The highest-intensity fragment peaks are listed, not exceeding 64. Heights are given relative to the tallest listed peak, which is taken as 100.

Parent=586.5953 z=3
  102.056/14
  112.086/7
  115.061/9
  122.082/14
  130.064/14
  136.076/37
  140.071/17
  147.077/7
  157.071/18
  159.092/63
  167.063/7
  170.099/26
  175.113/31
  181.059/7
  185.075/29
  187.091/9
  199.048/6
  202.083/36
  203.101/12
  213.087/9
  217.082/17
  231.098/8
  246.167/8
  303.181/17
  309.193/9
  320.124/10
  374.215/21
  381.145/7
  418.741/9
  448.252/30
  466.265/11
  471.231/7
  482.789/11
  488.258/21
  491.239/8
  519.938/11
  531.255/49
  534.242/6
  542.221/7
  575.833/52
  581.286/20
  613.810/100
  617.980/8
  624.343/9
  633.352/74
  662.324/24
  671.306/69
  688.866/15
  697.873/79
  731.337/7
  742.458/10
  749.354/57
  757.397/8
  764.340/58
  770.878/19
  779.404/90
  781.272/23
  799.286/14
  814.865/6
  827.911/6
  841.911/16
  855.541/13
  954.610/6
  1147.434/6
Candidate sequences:
#1 ETWDGTSPISSSNAGAR + a sodium ion in place of a proton (+21.982 Da) (site open) [very likely]
Annotation: 671.31 y14 2+, 159.09 immonium W, 764.34 y15 2+, 749.35 y8, 662.32 y7, 781.27 b7-H2O, 488.26 y5, 374.22 y4, 303.18 y3, 102.06 a1, 799.29 b7, 203.10 a2, 213.09 b2-H2O, 231.10 b2, 731.34 y8-H2O, 471.23 y5-NH3, 112.09 immonium R-NH3, 814.87 y16 2+

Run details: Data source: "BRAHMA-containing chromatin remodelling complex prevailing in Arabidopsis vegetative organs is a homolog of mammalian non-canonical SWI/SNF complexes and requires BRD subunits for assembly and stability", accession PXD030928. Source organism: Arabidopsis thaliana. Recorded for this sample: strain: Col-0; extract: GFP-Trap immunoprecipitate, on-bead tryptic digest. Digest: trypsin. The experiment used Orbitrap Exploris 480 as its mass spectrometer.